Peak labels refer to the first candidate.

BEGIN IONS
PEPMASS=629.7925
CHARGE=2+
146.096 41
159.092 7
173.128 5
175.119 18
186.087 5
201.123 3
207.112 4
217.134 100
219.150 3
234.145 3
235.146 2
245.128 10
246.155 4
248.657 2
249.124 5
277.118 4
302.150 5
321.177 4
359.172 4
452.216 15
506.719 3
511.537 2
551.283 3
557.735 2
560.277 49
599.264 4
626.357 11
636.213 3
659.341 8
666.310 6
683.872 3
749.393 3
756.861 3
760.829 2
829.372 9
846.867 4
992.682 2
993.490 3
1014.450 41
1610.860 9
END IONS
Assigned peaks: 234.145 [y2 +SK], 321.177 [y3 +S], 452.216 [y4 +M], 551.283 [y5 +V], 666.310 [y6 +D], 829.372 [y7 +Y], 1014.450 [y10 +GGA], 245.128 [b2 +[+26.0157]-AF], 302.150 [b3 +G], 359.172 [b4 +G], 217.134 [a2], 186.087 [GGA internal]
Best hit: [+26.0157]-AFGGAYDVMSSK
Assignment confidence: 85%
Other candidates: none close
PTMs: an acetaldehyde adduct on the N-terminus | Intensity explained: 49% | Bond coverage: 9 of 11 | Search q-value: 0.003 | Neutral mass: 1257.570 Da

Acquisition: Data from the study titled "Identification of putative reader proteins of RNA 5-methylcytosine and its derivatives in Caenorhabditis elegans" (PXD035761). The sample was obtained from Caenorhabditis elegans. Experimental condition: material: whole worm lysate, RNA bait pulldown; time: gravid adult; medium: NGM plates with E. coli HB101. enzyme=trypsin. The instrument was Q Exactive. Where isotope peaks gave a fragment's charge, it was converted to its singly charged m/z.